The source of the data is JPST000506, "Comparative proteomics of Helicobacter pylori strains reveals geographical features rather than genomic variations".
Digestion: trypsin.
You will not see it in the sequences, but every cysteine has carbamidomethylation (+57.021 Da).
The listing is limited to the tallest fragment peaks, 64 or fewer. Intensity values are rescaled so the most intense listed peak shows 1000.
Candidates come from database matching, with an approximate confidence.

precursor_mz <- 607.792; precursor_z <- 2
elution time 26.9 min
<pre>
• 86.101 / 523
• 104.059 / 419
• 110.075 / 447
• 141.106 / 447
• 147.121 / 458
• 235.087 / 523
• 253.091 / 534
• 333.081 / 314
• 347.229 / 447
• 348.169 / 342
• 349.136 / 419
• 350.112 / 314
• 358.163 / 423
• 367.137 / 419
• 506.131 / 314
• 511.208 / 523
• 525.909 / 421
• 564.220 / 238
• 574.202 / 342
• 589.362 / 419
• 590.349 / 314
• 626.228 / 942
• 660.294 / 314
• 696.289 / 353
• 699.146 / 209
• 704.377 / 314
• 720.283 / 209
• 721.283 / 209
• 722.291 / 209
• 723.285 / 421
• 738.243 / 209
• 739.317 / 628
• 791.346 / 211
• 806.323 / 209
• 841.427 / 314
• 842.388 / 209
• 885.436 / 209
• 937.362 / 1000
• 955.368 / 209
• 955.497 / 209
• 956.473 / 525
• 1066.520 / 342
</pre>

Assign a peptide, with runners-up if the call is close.
MQNHDLESIK
Probability correct: 0.99
Runners-up: nothing close

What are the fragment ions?
  347.229 y3
  367.137 internal NHD
  511.208 b4
  589.362 y5
  626.228 b5
  704.377 y6
  722.291 b6-NH3
  739.317 b6
  841.427 y7
  955.497 y8
  1066.520 y9-NH3

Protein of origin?
FKBP-type peptidyl-prolyl cis-trans isomerase SlyD (slyD, O25748, Helicobacter pylori), residues 1 to 10.

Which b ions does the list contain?
b4, b5 and b6.